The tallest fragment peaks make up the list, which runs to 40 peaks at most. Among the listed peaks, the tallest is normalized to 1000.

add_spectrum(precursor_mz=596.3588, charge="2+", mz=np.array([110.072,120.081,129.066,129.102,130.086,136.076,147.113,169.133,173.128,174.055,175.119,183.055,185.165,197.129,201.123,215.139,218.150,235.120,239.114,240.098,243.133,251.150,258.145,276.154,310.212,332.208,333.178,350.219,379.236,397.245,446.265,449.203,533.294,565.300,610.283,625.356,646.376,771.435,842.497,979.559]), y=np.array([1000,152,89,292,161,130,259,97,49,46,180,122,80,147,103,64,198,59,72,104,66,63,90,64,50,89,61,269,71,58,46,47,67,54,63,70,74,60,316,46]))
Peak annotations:
147.11,y1+ +K
218.15,y2+ +A
333.18,y3+ +D
446.27,y4+ +I
533.29,y5+ +S
646.38,y6+ +L
842.50,y8+ +PV
979.56,y9+ +H
350.22,b3+ +VLH
129.10,y1-H2O+
130.09,y1-NH3+
201.12,y2-NH3+
258.15,y5-H2O++
332.21,b3-H2O+
185.17,a2+
169.13,PV-CO internal
197.13,PV internal
235.12,HP internal
251.15,LH internal
310.21,PVL internal
397.25,PVLS internal
625.36,PVLSID internal
110.07,imm(H)
Proposed sequence: VLHPVLSIDAK
Confidence in the match: confident
PTMs: none | Molecular formula: C55H94N14O15 | Calculated mass: 1190.7023 Da | Precursor mass error: +0.6 ppm | Neutral mass: 1190.703 Da | Stretches of unproven order: V1-L2, P4-V5

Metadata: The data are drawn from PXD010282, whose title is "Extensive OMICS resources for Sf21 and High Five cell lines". Species in the dataset: Spodoptera frugiperda and Trichoplusia ni. The sample: strain: Sf21; material: cells; extract: tryptic peptides, high pH reversed-phase prefractionated; method: MaxQuant Andromeda peak list, HCD FTMS. Protein cleavage by trypsin. These are deconvoluted peaks, so an ion of higher charge, the precursor included, can appear at its 1+ m/z.